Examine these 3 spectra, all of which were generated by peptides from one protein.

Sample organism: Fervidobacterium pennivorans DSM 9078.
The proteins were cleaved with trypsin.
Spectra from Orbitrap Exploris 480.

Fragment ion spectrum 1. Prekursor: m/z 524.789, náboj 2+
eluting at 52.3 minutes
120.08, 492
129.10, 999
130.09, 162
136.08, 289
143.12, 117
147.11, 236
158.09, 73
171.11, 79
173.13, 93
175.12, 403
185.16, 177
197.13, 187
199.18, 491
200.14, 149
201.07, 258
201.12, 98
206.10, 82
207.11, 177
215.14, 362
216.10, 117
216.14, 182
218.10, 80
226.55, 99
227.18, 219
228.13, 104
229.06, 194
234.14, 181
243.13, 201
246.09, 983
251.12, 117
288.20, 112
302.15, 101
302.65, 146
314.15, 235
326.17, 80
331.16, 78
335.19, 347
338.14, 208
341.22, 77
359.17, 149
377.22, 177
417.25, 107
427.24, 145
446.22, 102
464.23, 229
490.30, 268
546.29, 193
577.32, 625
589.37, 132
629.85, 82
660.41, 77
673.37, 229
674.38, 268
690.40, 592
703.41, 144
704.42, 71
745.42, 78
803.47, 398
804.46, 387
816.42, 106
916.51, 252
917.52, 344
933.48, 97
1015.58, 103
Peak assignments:
m/z 147.11: y1 +K
m/z 234.14: y2 +S
m/z 335.19: y3 +T
m/z 464.23: y4 +E
m/z 577.32: y5 +L
m/z 690.40: y6 +I
m/z 917.52: y8 +NI
m/z 246.09: b2 +MN
m/z 359.17: b3 +I
m/z 129.10: y1-H2O
m/z 130.09: y1-NH3
m/z 216.14: y2-H2O
m/z 446.22: y4-H2O
m/z 229.06: b2-NH3
m/z 218.10: a2
m/z 341.22: NII internal
Potential peptides:
1. MNIILETSK, secure, 99%
Likely interfering peptide: LLSKDVLEKELER/3 at m/z 524.64, with y1 175.12, b2 227.18, y3 417.25, y4 546.29, y5 674.38, y7 916.51, y8 1015.58

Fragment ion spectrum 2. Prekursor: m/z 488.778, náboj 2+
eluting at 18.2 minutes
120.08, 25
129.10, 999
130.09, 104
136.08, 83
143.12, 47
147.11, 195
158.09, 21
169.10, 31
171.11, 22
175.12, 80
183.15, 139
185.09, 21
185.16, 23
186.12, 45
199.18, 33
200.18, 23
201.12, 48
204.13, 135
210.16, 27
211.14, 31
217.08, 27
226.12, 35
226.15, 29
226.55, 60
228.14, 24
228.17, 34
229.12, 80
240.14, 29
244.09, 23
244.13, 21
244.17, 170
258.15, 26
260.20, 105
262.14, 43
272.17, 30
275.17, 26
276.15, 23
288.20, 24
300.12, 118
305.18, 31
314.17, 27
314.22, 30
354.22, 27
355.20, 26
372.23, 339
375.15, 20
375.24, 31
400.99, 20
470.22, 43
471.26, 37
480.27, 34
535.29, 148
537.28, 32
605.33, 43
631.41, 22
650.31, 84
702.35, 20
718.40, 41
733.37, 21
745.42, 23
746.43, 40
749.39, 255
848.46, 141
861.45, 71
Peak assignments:
m/z 147.11: y1 +K
m/z 204.13: y2 +G
m/z 275.17: y3 +A
m/z 372.23: y4 +P
m/z 535.29: y5 +Y
m/z 650.31: y6 +D
m/z 749.39: y7 +V
m/z 848.46: y8 +V
m/z 228.17: b2 +KV
m/z 605.33: b5 +VDY
m/z 129.10: y1-H2O
m/z 130.09: y1-NH3
m/z 186.12: y2-H2O
m/z 258.15: y3-NH3
m/z 354.22: y4-H2O
m/z 355.20: y4-NH3
m/z 210.16: b2-H2O
m/z 211.14: b2-NH3
m/z 200.18: a2
m/z 480.27: prec-NH3^2+
m/z 226.12: PAG internal
m/z 314.17: VVD internal
m/z 136.08: immonium Y
Potential peptides:
1. KVVDYPAGK, secure, 99%

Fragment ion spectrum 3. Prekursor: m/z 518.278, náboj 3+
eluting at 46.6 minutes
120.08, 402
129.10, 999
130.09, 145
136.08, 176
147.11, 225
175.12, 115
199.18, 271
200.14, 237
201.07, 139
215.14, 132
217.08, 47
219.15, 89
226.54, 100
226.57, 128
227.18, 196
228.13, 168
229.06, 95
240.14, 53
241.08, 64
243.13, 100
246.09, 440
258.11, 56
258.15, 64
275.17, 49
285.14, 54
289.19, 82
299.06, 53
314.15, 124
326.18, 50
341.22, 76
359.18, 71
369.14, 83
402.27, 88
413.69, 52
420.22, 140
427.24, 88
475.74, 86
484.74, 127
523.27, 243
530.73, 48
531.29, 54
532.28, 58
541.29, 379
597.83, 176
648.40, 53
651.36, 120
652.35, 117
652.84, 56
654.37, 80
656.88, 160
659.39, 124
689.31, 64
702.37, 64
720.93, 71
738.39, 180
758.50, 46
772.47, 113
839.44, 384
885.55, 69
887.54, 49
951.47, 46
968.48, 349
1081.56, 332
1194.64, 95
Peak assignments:
m/z 175.12: y1 +R
m/z 523.27: y4 +GQY
m/z 651.36: y5 +K
m/z 326.18: y5^2+
m/z 738.39: y6 +S
m/z 839.44: y7 +T
m/z 420.22: y7^2+
m/z 968.48: y8 +E
m/z 484.74: y8^2+
m/z 1081.56: y9 +L
m/z 541.29: y9^2+
m/z 1194.64: y10 +I
m/z 597.83: y10^2+
m/z 654.37: y11^2+ +I
m/z 246.09: b2 +MN
m/z 359.18: b3 +I
m/z 951.47: y8-NH3
m/z 475.74: y8-H2O^2+
m/z 532.28: y9-H2O^2+
m/z 229.06: b2-NH3
m/z 199.18: II-CO internal
m/z 200.14: NI-CO internal
m/z 215.14: LE-CO internal
m/z 227.18: II internal
m/z 228.13: NI internal
m/z 243.13: LE internal
m/z 341.22: NII internal
m/z 136.08: immonium Y
Potential peptides:
1. MNIILETSKGQYR, secure, 99%
Likely interfering peptide: LKGELQIIKENLR/3 at m/z 518.65, with y4 531.29, y5 659.39, y6 772.47, y7 885.55

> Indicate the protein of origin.
1-phosphofructokinase (Ferpe_1774, H9UE84).

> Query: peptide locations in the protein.
KVVDYPAGK (30-38), MNIILETSK (89-97), MNIILETSKGQYR (89-101).

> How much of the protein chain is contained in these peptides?
They account for 22 of the protein's 309 residues (7%).